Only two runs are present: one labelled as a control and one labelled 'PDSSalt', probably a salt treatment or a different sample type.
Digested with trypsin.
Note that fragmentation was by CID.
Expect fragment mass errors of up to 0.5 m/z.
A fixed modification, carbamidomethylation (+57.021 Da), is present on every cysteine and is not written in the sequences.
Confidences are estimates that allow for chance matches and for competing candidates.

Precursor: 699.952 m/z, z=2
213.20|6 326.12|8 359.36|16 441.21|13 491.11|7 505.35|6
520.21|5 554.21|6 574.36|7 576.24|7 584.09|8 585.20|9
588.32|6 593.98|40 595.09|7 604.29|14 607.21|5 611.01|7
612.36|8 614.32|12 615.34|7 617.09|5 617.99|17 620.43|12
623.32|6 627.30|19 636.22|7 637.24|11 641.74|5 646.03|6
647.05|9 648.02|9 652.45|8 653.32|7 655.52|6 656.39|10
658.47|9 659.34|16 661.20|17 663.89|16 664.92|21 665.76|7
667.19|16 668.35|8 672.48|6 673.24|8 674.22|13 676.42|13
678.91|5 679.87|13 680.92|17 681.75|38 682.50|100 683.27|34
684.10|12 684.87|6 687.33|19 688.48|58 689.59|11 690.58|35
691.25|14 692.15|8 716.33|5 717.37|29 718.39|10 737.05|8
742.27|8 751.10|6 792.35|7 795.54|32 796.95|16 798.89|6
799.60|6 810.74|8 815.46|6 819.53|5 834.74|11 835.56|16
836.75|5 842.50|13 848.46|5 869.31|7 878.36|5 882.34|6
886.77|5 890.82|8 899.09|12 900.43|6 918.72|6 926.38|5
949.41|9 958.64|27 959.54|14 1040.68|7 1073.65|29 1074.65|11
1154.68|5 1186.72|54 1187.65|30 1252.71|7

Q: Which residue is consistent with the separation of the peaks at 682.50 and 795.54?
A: That is a gap of 113.04, so it matches leucine or isoleucine (L/I) (residue mass 113.08).

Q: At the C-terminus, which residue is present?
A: Lysine, written K.

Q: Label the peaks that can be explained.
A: 359.36 y3; 682.50 y6; 795.54 y7; 958.64 y8; 1073.65 y9; 1186.72 y10; 593.98 y10^2; 213.20 b2; 326.12 b3; 441.21 b4; 604.29 b5; 717.37 b6; 1040.68 b9; 1252.71 b11; 576.24 a5; 690.58 prec-H2O^2; 718.39 b6 M+1; 959.54 y8 M+1; 1074.65 y9 M+1; 1187.65 y10 M+1

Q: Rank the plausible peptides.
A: LVLDYIPLILVK
Confidence: 99%

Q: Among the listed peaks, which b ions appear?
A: b2, b3, b4, b5, b6, b9 and b11.

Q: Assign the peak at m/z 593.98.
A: What appears at m/z 593.98 is y10^2, namely the last 10 residues (LDYIPLILVK), charge 2+.

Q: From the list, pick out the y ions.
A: y3, y6, y7, y8, y9 and y10.

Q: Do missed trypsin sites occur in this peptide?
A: Zero missed sites.